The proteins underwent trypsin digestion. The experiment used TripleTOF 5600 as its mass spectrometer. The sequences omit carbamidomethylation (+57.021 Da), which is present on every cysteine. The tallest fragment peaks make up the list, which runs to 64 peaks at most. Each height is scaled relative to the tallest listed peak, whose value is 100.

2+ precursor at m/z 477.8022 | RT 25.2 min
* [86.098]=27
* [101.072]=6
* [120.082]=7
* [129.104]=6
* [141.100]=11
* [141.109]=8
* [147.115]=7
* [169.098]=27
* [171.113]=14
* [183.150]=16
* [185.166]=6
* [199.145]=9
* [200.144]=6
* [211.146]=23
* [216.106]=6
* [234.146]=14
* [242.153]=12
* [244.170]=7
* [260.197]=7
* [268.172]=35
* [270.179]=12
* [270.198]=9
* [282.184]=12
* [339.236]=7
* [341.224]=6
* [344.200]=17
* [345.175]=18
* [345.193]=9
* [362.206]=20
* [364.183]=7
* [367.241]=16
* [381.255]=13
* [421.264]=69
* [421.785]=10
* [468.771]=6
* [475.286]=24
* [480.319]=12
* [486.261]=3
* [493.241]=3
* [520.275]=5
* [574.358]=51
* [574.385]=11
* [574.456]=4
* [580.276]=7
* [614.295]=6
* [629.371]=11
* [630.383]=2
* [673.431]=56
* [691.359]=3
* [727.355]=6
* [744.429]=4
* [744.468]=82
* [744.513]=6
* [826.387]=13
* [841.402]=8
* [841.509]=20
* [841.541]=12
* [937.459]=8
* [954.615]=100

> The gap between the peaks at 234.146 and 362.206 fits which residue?
The gap comes to 128.060. The residue that fits is glutamine (Q), residue mass 128.059.

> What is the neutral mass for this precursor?
In daltons, 953.590, from (m/z − 1.00728) × 2.

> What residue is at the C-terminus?
Residue: lysine (K).

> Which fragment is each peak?
m/z 147.115: y1 +K
m/z 234.146: y2 +S
m/z 362.206: y3 +Q
m/z 475.286: y4 +I
m/z 574.358: y5 +V
m/z 673.431: y6 +V
m/z 744.468: y7 +A
m/z 841.509: y8 +P
m/z 421.264: y8++
m/z 211.146: b2 +LP
m/z 282.184: b3 +A
m/z 381.255: b4 +V
m/z 480.319: b5 +V
m/z 129.104: y1-H2O
m/z 344.200: y3-H2O
m/z 345.175: y3-NH3
m/z 183.150: a2
m/z 169.098: PA internal
m/z 171.113: AV internal
m/z 199.145: VV internal
m/z 242.153: IQ internal
m/z 341.224: VIQ internal
m/z 86.098: imm. L/I
m/z 101.072: imm. Q

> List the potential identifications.
LPAVVIQSK
Confidence: firm

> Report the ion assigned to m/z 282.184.
The peak at m/z 282.184 is assigned to b3, which represents the first 3 residues (LPA), charge 1+.